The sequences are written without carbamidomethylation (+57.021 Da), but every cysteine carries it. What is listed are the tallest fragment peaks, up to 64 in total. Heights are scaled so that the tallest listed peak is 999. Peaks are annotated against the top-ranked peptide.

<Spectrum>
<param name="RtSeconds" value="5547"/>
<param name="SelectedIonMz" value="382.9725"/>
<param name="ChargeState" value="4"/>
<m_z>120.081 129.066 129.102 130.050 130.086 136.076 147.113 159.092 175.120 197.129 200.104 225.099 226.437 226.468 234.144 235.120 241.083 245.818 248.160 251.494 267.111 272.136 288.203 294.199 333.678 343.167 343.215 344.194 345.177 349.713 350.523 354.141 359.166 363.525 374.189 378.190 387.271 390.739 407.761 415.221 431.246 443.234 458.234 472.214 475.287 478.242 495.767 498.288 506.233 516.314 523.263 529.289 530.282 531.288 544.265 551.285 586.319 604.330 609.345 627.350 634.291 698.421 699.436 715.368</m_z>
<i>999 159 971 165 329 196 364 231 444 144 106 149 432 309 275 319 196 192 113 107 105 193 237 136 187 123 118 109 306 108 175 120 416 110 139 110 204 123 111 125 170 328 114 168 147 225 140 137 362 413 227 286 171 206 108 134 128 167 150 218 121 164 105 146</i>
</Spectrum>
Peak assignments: b2++ = 129.102 | y1-NH3 = 130.086 | y1 = 147.113 | y2 = 234.144 | y3-H2O = 344.194 | y3-NH3 = 345.177 | b6++ = 349.713 | y4 = 475.287 | y5-H2O = 586.319 | y5 = 604.330 | b6 = 698.421 | y6-NH3 = 715.368
Sequences that fit: {"KKLEAQVQELQSK": 0.99}
Mods: none | Chemical formula: C66H117N19O22 | Calculated monoisotopic mass: 1527.8621 Da | Error: -0.8 ppm | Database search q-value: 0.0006 | Species: Homo sapiens | Measured neutral mass: 1527.861 Da | Order not fixed by the main ion series: L3-Q6, V7-Q8, L10-Q11

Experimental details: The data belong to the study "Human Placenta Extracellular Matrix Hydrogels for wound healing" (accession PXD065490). The sample originates from Homo sapiens. Recorded for this sample: material: decellularized placental extracellular matrix. The enzyme used for digestion was trypsin. What were the spectra measured on? Orbitrap Exploris 480.